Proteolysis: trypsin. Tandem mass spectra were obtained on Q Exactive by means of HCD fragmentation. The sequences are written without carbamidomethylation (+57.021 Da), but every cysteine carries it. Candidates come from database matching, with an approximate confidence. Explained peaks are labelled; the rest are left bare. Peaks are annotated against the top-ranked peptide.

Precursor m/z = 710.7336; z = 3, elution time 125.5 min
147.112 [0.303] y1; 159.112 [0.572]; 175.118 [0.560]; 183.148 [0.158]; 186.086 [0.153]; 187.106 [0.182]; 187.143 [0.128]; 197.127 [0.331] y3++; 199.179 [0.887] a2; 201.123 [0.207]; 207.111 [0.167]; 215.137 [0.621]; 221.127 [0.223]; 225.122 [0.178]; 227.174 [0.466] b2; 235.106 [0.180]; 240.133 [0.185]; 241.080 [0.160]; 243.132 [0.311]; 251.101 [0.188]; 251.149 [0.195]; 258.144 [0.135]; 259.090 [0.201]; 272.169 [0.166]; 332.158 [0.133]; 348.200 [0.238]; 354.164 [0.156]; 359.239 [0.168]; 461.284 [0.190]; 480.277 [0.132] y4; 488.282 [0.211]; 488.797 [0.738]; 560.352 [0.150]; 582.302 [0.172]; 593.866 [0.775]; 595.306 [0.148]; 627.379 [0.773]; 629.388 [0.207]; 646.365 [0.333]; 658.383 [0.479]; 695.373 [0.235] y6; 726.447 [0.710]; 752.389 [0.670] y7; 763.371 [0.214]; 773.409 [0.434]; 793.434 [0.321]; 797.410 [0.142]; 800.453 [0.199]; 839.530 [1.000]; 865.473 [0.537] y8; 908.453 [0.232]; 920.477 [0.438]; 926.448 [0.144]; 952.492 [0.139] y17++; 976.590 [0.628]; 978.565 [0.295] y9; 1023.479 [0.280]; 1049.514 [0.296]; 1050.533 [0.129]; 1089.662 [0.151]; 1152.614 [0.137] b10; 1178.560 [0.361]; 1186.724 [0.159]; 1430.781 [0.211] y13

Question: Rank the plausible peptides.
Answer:
1. LLESEKPNLQILGTNSFVK [almost certain, 99%]

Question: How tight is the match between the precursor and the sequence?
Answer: The deviation from the calculated m/z of 710.7317 is +2.7 ppm.

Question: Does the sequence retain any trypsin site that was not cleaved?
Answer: Missed sites: 0.